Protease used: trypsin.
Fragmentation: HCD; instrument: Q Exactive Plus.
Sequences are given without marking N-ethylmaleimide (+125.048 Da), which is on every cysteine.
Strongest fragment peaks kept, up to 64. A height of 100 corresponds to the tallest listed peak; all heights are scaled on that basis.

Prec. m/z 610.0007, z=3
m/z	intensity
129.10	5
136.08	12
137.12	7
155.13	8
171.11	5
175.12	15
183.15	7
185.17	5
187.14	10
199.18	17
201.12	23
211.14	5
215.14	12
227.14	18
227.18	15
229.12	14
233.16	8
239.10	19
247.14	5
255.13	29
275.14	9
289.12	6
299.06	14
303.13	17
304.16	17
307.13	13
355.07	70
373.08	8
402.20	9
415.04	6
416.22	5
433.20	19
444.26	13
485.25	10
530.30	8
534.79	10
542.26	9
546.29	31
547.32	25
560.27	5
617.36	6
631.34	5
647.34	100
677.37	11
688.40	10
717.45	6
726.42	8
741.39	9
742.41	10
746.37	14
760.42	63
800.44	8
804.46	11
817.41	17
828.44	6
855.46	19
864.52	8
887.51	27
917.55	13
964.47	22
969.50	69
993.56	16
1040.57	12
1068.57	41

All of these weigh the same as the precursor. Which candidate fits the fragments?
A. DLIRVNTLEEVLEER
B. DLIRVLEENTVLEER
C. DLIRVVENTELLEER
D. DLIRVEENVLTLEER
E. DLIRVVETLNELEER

Answer: D
The matched b and y ions number 6 for A, 6 for B, 7 for C, 14 for D and 6 for E.

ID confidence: high
Peak annotations:
175.12: y(1)+
187.14: int LT-CO
199.18: int LI-CO
201.12: a(2)+
215.14: int LT
227.18: int LI
229.12: b(2)+
304.16: y(2)+
433.20: y(3)+
485.25: b(8)++
534.79: b(9)++
546.29: y(4)+
647.34: y(5)+
726.42: b(6)+
742.41: y(6)-H2O+
760.42: y(6)+
800.44: y(13)++
855.46: b(7)+
969.50: b(8)+
1040.57: a(9)+
1068.57: b(9)+